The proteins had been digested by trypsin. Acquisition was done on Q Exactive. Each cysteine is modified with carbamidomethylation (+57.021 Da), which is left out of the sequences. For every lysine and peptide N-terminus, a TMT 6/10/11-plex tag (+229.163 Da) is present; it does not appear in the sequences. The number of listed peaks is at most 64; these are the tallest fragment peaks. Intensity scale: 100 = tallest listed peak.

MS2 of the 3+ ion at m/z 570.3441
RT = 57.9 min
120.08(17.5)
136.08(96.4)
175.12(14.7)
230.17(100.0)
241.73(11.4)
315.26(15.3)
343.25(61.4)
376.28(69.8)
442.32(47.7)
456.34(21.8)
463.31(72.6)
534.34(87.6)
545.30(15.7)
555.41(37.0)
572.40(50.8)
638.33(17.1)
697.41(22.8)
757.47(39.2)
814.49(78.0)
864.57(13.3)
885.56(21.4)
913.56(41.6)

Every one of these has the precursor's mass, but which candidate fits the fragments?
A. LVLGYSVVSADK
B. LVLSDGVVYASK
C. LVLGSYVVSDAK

Select B (LVLSDGVVYASK). b and y ions that find a matching peak: 4 for A, 10 for B and 4 for C.

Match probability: 0.99
Peak assignments: 376.28 (y1), 463.31 (y2), 534.34 (y3), 697.41 (y4), 343.25 (b1), 442.32 (b2), 555.41 (b3), 757.47 (b5), 814.49 (b6), 913.56 (b7), 315.26 (a1), 885.56 (a7), 136.08 (Imm-Y), 230.17 (whole tag)